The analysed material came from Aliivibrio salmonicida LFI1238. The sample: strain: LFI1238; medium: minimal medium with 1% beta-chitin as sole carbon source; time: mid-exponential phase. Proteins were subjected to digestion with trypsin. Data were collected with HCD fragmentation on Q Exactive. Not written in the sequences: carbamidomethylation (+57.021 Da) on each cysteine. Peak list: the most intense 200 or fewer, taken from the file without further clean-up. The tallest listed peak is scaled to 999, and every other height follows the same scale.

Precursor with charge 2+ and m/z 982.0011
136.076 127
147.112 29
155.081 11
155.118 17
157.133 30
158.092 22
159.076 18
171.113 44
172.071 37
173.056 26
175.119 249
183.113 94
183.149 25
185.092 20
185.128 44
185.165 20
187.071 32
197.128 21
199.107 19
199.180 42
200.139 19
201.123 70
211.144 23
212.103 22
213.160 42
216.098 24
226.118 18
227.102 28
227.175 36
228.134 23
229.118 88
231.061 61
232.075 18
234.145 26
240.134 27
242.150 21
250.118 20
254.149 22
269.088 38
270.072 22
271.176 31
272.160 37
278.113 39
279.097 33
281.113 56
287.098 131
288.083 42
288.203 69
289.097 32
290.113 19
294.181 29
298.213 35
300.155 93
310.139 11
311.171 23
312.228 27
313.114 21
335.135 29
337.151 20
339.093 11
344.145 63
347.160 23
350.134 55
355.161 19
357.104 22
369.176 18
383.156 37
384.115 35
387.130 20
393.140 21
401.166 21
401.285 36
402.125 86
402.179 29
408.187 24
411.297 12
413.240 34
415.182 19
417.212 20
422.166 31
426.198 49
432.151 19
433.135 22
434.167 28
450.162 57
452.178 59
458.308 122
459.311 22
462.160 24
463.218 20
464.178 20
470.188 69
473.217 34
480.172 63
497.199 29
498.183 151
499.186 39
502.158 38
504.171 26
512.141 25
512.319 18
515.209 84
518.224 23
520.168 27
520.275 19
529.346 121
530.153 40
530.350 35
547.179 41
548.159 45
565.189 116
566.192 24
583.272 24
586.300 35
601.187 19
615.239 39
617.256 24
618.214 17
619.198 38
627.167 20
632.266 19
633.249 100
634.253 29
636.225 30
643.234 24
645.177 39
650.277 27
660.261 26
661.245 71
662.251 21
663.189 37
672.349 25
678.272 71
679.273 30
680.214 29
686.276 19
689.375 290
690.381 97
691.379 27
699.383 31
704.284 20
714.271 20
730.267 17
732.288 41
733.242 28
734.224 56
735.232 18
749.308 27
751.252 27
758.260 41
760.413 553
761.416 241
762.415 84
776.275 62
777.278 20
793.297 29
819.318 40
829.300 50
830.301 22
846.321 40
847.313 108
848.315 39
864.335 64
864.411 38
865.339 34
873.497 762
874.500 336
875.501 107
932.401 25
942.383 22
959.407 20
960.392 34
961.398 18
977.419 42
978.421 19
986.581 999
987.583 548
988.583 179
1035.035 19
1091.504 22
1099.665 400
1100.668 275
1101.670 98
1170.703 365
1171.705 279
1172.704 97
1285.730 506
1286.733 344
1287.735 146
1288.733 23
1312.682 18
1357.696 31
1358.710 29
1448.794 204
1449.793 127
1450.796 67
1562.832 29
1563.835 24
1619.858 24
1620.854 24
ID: LDDGNYDAIILACAGLIR (99%)
Modified residues: only the fixed ones
Calculated mass: 1961.9881 Da
Mass error: -0.2 ppm
Matched intensity: 78%
Backbone bonds with an ion: 16 of 17
Source protein: Porphobilinogen deaminase (hemC, B6EPK1)
Protein positions: 160-177
Protein's organism: Aliivibrio salmonicida
Residues the ladder does not order: L1-D2
Explained peaks:
  986.581 y9
  873.497 y8
  760.413 y7
  987.583 y9 iso1
  1285.730 y12
  1099.665 y10
  1170.703 y11
  1286.733 y12 iso1
  874.500 y8 iso1
  689.375 y6
  1171.705 y11 iso1
  1100.668 y10 iso1
  175.119 y1
  761.416 y7 iso1
  1448.794 y13
  988.583 y9 iso2
  498.183 b5-NH3
  1287.735 y12 iso2
  287.098 int. DGN
  1449.793 y13 iso1
  136.076 imm Y
  458.308 y4
  529.346 y5
  847.313 b8-NH3
  875.501 y8 iso2
  1101.670 y10 iso2
  690.381 y6 iso1
  1172.704 y11 iso2
  300.155 int. DAI
  229.118 b2
  402.125 int. DDGN
  515.209 b5
  762.415 y7 iso2
  661.245 b6-NH3
  678.272 b6
  201.123 a2
  288.203 y2
  1450.796 y13 iso2
  864.335 b8
  344.145 b3
  776.275 b7-NH3
  231.061 int. DD
  450.162 int. DGNY
  350.134 int. YDA
  185.128 int. AI
  171.113 int. GL
  199.180 int. II-CO
  977.419 b9
  288.083 int. DDG
  846.321 b8-H2O
  848.315 b8-NH3 iso1
  278.113 int. NY
  499.186 b5-NH3 iso1
  172.071 int. GN
  383.156 b4-H2O
  227.175 int. II
  401.285 y3
  530.350 y5 iso1
  298.213 int. AII
  865.339 b8 iso1
  960.392 b9-NH3
  413.240 int. DAII
  279.097 int. YD
  187.071 int. DA
  289.097 int. CAG
  271.176 y2-NH3
  679.273 b6 iso1
  157.133 int. AI-CO
  793.297 b7
  402.179 int. CAGL
  1562.832 y14
  497.199 b5-H2O
  335.135 int. GNY
  650.277 a6
  691.379 y6 iso2
  660.261 b6-H2O
  173.056 int. DG
  672.349 y6-NH3
  1619.858 y15
  1620.854 y15 iso1
  1563.835 y14 iso1
  1288.733 y12 iso3
  459.311 y4 iso1
  158.092 y1-NH3
  393.140 int. NYD
  242.150 int. AGL
  662.251 b6-NH3 iso1
  401.166 b4
  250.118 int. NY-CO
  464.178 int. NYDA
  463.218 int. YDAI
  777.278 b7-NH3 iso1
  959.407 b9-H2O
  978.421 b9 iso1
  961.398 b9-NH3 iso1
  159.076 int. DA-CO
  512.319 y5-NH3
  232.075 int. AC
  411.297 int. AIIL